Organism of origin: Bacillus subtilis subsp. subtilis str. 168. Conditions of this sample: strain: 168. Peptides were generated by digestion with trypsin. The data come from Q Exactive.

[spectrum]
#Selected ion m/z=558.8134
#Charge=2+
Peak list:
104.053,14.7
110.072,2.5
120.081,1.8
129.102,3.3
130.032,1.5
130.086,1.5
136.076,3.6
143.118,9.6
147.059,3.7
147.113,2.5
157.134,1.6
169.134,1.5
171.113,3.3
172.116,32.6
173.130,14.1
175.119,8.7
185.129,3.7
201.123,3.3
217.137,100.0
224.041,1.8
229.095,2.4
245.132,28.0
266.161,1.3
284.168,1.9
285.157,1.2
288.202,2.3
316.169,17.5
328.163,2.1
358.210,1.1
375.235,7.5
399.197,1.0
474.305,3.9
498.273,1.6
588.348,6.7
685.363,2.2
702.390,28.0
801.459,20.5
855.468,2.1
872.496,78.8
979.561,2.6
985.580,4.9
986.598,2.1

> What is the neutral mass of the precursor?
Evaluating 2 × (m/z − 1.00728) gives 1115.612 Da.

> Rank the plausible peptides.
MIAVNNVSLR
Posterior probability: 0.99

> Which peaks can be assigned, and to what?
175.119 is y1+ | 288.202 is y2+ | 375.235 is y3+ | 474.305 is y4+ | 588.348 is y5+ | 702.390 is y6+ | 801.459 is y7+ | 872.496 is y8+ | 985.580 is y9+ | 245.132 is b2+ | 316.169 is b3+ | 358.210 is y3-NH3+ | 685.363 is y6-NH3+ | 855.468 is y8-NH3+ | 217.137 is a2+ | 143.118 is internal AV-CO | 157.134 is internal IA-CO | 171.113 is internal AV | 173.130 is internal SL-CO | 185.129 is internal IA | 201.123 is internal SL | 229.095 is internal NN | 285.157 is internal AVN | 328.163 is internal VNN | 399.197 is internal AVNN | 104.053 is imm(M)